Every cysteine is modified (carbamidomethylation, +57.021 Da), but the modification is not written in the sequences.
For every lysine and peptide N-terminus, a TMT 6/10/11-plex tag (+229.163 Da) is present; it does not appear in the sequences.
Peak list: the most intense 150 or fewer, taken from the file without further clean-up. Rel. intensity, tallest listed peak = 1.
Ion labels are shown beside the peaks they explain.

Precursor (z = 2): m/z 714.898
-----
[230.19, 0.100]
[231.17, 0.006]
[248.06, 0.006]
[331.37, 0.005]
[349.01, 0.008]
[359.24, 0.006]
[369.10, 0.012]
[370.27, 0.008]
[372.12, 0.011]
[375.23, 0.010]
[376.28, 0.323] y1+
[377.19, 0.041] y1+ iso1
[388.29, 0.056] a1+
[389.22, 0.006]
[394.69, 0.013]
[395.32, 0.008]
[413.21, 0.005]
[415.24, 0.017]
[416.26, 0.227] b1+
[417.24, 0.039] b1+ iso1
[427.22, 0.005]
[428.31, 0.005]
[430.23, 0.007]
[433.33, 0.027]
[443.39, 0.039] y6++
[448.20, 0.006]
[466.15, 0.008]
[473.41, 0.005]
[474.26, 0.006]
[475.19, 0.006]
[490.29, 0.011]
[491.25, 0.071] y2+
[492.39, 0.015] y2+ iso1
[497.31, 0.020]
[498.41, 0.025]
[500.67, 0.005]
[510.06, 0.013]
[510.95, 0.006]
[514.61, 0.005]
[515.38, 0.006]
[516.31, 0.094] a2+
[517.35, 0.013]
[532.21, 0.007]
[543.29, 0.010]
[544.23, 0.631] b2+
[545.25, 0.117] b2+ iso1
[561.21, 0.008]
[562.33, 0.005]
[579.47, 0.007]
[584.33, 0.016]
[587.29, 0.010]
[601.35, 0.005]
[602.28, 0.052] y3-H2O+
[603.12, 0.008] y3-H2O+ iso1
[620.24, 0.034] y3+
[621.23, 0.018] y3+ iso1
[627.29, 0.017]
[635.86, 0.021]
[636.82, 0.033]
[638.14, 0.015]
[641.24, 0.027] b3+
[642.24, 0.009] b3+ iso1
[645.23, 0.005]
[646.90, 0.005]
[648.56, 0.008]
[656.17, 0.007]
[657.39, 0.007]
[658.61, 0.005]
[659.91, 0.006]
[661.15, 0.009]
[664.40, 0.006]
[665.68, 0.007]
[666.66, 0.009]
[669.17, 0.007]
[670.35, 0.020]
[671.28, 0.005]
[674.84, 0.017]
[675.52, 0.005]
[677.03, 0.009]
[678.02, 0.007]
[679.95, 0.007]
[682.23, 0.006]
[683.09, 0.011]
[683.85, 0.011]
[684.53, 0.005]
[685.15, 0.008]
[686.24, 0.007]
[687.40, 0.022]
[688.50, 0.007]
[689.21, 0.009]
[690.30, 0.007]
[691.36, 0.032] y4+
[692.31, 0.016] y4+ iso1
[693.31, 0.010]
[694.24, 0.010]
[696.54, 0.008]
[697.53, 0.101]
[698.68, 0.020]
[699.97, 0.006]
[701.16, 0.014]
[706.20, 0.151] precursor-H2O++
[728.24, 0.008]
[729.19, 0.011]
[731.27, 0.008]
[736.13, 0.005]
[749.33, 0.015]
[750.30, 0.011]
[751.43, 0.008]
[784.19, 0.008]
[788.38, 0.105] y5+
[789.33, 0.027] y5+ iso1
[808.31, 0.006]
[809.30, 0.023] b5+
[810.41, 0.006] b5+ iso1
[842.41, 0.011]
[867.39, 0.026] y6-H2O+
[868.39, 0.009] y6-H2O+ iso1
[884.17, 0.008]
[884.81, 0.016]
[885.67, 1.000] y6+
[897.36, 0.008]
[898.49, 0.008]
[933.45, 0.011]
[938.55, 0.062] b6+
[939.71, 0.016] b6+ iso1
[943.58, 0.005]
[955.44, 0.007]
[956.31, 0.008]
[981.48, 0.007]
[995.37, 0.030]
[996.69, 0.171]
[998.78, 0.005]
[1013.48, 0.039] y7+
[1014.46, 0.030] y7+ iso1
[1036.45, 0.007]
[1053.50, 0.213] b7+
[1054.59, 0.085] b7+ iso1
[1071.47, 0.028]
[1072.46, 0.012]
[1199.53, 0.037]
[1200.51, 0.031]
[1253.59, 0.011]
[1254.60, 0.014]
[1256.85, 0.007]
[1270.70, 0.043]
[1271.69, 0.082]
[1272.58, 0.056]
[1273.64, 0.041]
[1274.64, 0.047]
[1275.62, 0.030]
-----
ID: WQPPAEDK, 0.99
Modified residues: only the fixed ones | Theoretical neutral mass: 1427.7815 Da | Intensity explained: 67% | Bond coverage: 7 of 7 | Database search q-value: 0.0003 | Organism: Homo sapiens

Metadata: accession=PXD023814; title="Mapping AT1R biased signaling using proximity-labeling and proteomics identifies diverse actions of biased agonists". This one is from Homo sapiens. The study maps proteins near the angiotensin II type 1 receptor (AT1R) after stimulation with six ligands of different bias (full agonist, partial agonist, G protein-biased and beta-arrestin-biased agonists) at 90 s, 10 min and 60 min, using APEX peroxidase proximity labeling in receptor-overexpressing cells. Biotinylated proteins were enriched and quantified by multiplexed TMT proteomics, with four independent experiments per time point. Sample details: material: cells (streptavidin-enriched proximity-labeled proteins); genotype: doxycycline-inducible AT1R-APEX overexpression; extract: biotin-streptavidin enrichment; method: TMT multiplexed labeling, Orbitrap. Peptides were produced with trypsin as the protease. The peptide ions were fragmented by CID. Fragment tolerance: 0.5 m/z.